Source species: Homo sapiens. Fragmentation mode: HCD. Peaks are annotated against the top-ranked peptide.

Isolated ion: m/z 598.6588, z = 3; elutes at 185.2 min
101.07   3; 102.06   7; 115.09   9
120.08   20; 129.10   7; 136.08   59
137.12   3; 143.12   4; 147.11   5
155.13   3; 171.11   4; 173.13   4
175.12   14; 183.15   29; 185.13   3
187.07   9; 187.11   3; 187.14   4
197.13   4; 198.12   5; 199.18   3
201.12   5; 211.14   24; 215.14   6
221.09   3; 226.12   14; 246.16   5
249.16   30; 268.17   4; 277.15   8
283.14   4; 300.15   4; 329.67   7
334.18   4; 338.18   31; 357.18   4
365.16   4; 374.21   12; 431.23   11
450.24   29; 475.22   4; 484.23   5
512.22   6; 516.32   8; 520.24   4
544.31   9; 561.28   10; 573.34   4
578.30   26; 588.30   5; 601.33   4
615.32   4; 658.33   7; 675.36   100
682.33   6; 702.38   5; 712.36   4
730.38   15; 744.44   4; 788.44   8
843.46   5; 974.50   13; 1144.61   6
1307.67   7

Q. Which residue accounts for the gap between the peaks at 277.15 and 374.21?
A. It works out to 97.06, which fits proline (P) (residue mass 97.05).

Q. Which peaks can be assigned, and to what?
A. 175.12 y1 +R | 246.16 y2 +A | 450.24 y4 +GF | 578.30 y5 +Q | 675.36 y6 +P | 338.18 y6++ | 788.44 y7 +L | 974.50 y9 +GE | 1144.61 y11 +GL | 1307.67 y12 +Y | 277.15 b2 +LY | 374.21 b3 +P | 561.28 y5-NH3 | 658.33 y6-NH3 | 329.67 y6-NH3++ | 249.16 a2 | 143.12 internal GL-CO | 171.11 internal GL | 183.15 internal PL-CO | 187.07 internal GE | 198.12 internal PQ-CO | 211.14 internal PL | 221.09 internal YG | 226.12 internal PQ | 283.14 internal PQG | 300.15 internal LGE | 334.18 internal LYG | 357.18 internal GLGE | 431.23 internal PLYG | 544.31 internal PLYGL | 601.33 internal PLYGLG | 101.07 Q immonium | 102.06 E immonium | 120.08 F immonium | 136.08 Y immonium

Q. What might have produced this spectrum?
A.
#1 LYPLYGLGELPQGFAR (99%)

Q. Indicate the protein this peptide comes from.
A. Rab GDP dissociation inhibitor alpha (GDI1, P31150), residues 225 to 240; the same sequence is also encoded elsewhere (other genes: 1).

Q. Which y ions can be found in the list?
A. y1, y2, y4, y5, y6, y7, y9, y11 and y12.

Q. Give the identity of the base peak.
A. The annotation at m/z 675.36 is y6, which stands for the last 6 residues (PQGFAR), charge 1+.

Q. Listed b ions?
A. b2 and b3.